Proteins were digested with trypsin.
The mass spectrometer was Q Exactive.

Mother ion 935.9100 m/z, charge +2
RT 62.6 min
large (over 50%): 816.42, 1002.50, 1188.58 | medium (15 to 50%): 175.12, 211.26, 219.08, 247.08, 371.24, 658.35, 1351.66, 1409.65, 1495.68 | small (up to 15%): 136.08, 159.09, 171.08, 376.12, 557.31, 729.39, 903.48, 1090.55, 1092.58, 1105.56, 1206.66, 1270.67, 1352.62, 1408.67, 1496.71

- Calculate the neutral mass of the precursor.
  It is 1869.805 Da, since (m/z − 1.00728) × 2 gives that value.

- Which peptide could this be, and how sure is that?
  DMESGYWWSATGEPVR - 99%

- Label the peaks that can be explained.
  y9 = 1002.50 | y10 = 1188.58 | y8 = 816.42 | y3 = 371.24 | a2 = 219.08 | b2 = 247.08 | y13 = 1495.68 | y6 = 658.35 | y1 = 175.12 | y11 = 1351.66 | y12 = 1408.67 | imm(W) = 159.09 | y7 = 729.39 | y5 = 557.31 | imm(Y) = 136.08 | b3 = 376.12

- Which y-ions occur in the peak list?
  y1, y3, y5, y6, y7, y8, y9, y10, y11, y12 and y13.

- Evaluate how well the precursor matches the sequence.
  The calculated m/z comes out at 935.9069, for an error of +3.3 ppm.

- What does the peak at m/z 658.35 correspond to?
  The ion y6 accounts for m/z 658.35: the last 6 residues (TGEPVR), charge 1+.

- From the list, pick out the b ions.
  b2 and b3.